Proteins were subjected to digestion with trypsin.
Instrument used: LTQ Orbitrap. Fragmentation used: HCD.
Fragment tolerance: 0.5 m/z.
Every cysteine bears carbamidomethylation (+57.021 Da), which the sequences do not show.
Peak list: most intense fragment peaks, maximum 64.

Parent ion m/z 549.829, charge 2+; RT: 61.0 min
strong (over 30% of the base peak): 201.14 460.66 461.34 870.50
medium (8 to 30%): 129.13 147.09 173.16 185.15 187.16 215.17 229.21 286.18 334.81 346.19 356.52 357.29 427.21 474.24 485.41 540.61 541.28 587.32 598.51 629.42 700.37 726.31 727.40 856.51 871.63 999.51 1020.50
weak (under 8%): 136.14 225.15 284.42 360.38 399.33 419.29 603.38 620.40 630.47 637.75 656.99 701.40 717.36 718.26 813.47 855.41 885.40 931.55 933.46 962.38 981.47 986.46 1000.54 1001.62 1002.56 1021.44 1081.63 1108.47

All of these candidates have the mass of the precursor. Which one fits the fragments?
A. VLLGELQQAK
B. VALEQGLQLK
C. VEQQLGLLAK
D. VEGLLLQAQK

VEGLLLQAQK, listed as D. Tally of matched b and y ions: 5 for A, 5 for B, 7 for C and 11 for D.

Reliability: 99%
Peak annotations: {"129.13": "y1-H2O", "147.09": "y1", "201.14": "a2", "229.21": "b2", "286.18": "b3", "346.19": "y3", "399.33": "b4", "474.24": "y4", "540.61": "prec-H2O++", "587.32": "y5", "700.37": "y6", "701.40": "y6 M+1", "813.47": "y7", "870.50": "y8", "871.63": "y8 M+1", "981.47": "y9-H2O", "999.51": "y9", "1000.54": "y9 M+1"}